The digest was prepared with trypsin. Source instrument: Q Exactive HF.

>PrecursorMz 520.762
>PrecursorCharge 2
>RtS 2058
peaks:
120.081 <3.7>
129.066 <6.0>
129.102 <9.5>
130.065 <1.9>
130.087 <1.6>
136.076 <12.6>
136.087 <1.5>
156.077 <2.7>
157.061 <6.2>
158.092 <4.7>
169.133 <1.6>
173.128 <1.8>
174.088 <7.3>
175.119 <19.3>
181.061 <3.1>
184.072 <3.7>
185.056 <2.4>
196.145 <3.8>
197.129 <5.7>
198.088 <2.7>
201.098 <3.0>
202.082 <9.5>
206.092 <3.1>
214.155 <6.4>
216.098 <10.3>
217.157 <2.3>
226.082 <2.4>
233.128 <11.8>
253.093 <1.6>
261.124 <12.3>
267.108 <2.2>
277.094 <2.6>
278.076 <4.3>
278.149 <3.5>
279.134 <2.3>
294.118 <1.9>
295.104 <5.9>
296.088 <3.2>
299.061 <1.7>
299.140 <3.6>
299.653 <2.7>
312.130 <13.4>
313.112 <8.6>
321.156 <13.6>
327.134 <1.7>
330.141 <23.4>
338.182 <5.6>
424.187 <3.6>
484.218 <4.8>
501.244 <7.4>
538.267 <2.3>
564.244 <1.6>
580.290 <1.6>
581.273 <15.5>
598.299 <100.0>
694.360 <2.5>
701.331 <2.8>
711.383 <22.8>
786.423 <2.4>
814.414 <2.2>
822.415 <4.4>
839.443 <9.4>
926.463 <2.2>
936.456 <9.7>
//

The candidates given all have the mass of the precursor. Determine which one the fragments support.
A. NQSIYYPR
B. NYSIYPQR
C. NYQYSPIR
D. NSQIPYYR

It is D, NSQIPYYR. Count of matched b and y ions: 6 for A, 2 for B, 2 for C and 9 for D.

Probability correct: 99%
Interpreted peaks:
- y_4+, 598.299
- b_3+, 330.141
- y_5+, 711.383
- y_1+, 175.119
- y_4-NH3+, 581.273
- y_2-NH3+, 321.156
- b_3-H2O+, 312.130
- Y immonium, 136.076
- int. PY, 261.124
- int. PY-CO, 233.128
- int. SQ, 216.098
- b_2+, 202.082
- y_6+, 839.443
- b_3-NH3+, 313.112
- y_3+, 501.244
- a_2+, 174.088
- y_2+, 338.182
- y_3-NH3+, 484.218
- y_1-NH3+, 158.092
- y_6-NH3+, 822.415
- b_2-H2O+, 184.072
- int. PYY, 424.187
- int. YY-CO, 299.140
- int. SQ-H2O, 198.088
- y_4++, 299.653
- y_5-NH3+, 694.360
- b_2-NH3+, 185.056
- int. YY, 327.134
- y_4-H2O+, 580.290